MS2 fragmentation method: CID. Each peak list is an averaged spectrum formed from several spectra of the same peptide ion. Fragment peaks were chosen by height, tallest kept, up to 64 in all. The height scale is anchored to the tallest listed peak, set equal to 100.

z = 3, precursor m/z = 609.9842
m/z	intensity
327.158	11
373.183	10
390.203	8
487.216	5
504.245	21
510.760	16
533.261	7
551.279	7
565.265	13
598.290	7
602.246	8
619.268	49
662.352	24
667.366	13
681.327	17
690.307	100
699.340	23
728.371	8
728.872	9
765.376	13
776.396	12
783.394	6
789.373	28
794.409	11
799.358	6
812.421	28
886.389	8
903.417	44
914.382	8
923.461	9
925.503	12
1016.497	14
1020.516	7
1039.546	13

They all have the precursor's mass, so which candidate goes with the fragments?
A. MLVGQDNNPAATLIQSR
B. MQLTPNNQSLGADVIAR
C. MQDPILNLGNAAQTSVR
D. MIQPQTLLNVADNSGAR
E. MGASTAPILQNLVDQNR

Choose D, MIQPQTLLNVADNSGAR. Tally of matched b and y ions: 1 for A, 3 for B, 2 for C, 14 for D and 0 for E.

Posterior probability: 0.99
Fragment matches: 327.158 is internal-PQT, 373.183 is b3, 390.203 is y4, 487.216 is y5-NH3, 504.245 is y5, 598.290 is b5, 602.246 is y6-NH3, 619.268 is y6, 667.366 is internal-PQTLLN, 681.327 is b6-H2O, 690.307 is y7, 699.340 is b6, 728.371 is y14^2, 728.872 is y14^2 isotope, 783.394 is y15-H2O^2, 789.373 is y8, 794.409 is b7-H2O, 812.421 is b7, 886.389 is y9-NH3, 903.417 is y9, 925.503 is b8, 1016.497 is y10, 1039.546 is b9